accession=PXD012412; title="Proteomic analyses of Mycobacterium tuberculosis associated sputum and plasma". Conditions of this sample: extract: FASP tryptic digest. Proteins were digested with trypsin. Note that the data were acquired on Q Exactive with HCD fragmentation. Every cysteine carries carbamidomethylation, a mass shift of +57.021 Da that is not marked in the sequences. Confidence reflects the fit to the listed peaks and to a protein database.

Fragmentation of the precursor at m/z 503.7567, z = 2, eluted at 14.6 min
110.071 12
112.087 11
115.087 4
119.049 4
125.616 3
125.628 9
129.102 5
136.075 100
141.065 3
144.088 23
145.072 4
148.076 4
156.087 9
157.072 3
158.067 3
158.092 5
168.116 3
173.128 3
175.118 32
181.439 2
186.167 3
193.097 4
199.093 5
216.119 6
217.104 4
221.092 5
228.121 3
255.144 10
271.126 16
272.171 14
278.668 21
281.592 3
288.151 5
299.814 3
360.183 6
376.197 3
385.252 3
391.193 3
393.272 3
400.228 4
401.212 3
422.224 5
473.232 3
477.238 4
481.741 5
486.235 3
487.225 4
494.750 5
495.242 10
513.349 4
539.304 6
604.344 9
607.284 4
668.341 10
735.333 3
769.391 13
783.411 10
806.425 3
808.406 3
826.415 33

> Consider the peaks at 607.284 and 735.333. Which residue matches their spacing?
The match is glutamine (Q): gap 128.049, residue mass 128.059.

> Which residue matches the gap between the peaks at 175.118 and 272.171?
A gap of 97.053 fits proline (P), residue mass 97.053.

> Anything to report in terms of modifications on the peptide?
No, nothing to report.

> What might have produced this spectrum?
* YGTERQPR	very strong, 99%

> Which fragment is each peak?
175.118 (y1) | 272.171 (y2) | 400.228 (y3) | 278.668 (y4++) | 422.224 (y7++) | 221.092 (b2) | 607.284 (b5) | 735.333 (b6) | 158.092 (y1-NH3) | 255.144 (y2-NH3) | 539.304 (y4-NH3) | 668.341 (y5-NH3) | 769.391 (y6-NH3) | 826.415 (y7-NH3) | 193.097 (a2) | 494.750 (parent-H2O++) | 495.242 (parent-NH3++) | 112.087 (R-NH3 immonium) | 136.075 (Y immonium)

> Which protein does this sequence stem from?
Lactotransferrin (LTF, P02788, Homo sapiens), residues 101 to 108.

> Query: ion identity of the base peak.
m/z 136.075 is due to Y immonium, that is, the immonium ion of tyrosine.

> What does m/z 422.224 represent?
The peak at m/z 422.224 is the ion y7++, which here means the last 7 residues (GTERQPR), charge 2+.

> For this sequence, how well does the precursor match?
Against the calculated m/z of 503.7569, the error is -0.3 ppm.